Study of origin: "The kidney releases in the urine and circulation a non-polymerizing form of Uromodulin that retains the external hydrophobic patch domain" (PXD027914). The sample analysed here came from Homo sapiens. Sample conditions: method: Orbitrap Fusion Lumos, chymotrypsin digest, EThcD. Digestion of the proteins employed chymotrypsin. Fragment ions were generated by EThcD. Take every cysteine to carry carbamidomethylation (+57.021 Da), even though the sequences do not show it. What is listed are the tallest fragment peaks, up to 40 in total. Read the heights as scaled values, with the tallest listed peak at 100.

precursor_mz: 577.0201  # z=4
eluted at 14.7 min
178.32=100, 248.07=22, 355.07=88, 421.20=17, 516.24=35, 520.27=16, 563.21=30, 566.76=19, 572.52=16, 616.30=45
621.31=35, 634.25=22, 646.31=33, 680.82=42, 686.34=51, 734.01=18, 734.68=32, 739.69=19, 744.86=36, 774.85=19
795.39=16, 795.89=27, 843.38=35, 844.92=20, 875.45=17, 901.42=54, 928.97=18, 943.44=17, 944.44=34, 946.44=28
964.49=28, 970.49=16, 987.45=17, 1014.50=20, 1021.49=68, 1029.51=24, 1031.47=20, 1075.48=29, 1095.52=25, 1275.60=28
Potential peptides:
1) SCRVTHEGSTVEKTVAPAECS (prob. 0.99)
Modified residues: only the fixed ones | Calculated monoisotopic mass: 2304.0474 Da | Matched intensity: 73% | From protein: Immunoglobulin lambda constant 7 (IGLC7, A0M8Q6) | Taxon: Homo sapiens | Observed mass: 2304.051 Da
Assignments: 248.07 [b2]; 421.20 [c3]; 516.24 [c9++]; 520.27 [c4]; 563.21 [y5]; 566.76 [c10++]; 572.52 [p-H2O++++]; 616.30 [c11++]; 621.31 [c5]; 634.25 [y6]; 646.31 [y12++]; 680.82 [c12++]; 686.34 [c19+++]; 734.01 [b20+++]; 734.68 [z20+++]; 739.69 [c20+++]; 744.86 [c13++]; 774.85 [z15++]; 795.39 [c14++]; 795.89 [c14++ iso1]; 843.38 [z16++]; 844.92 [c15++]; 928.97 [c17++]; 943.44 [z18++]; 944.44 [c8]; 946.44 [z9]; 964.49 [c18++]; 1021.49 [z19++]; 1029.51 [y19++]; 1031.47 [c9]; 1075.48 [z10]; 1275.60 [z12]